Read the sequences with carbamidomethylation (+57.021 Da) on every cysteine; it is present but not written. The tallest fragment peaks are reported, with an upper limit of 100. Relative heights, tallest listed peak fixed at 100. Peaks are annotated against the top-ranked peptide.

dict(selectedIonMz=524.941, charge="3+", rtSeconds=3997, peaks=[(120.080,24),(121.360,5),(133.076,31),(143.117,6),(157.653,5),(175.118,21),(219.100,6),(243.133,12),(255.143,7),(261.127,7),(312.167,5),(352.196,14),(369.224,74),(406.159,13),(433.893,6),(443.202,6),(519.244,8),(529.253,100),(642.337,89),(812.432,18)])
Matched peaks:
m/z 175.118: y1
m/z 369.224: y3
m/z 529.253: y4
m/z 642.337: y5
m/z 243.133: b2
m/z 519.244: b4
m/z 255.143: y2-NH3
m/z 352.196: y3-NH3
m/z 406.159: internal EEF
m/z 120.080: F immonium
Peptide call: IEEFLEAVLCPPR
Match probability: 99%
Competing matches: none in contention
Modifications: only the fixed ones | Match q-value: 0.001 | Protein: Chloride intracellular channel protein 1 (CLIC1, O00299) | Location: 80-92 | Measured neutral mass: 1571.801 Da | Order not fixed by the main ion series: I1-E2, E3-F4, L5-V8

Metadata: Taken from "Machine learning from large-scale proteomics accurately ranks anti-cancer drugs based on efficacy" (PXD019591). The origin of the sample is Homo sapiens. Sample details: material: cancer cell line. The protein sample was treated with trypsin for digestion. What were the spectra measured on? Q Exactive Plus.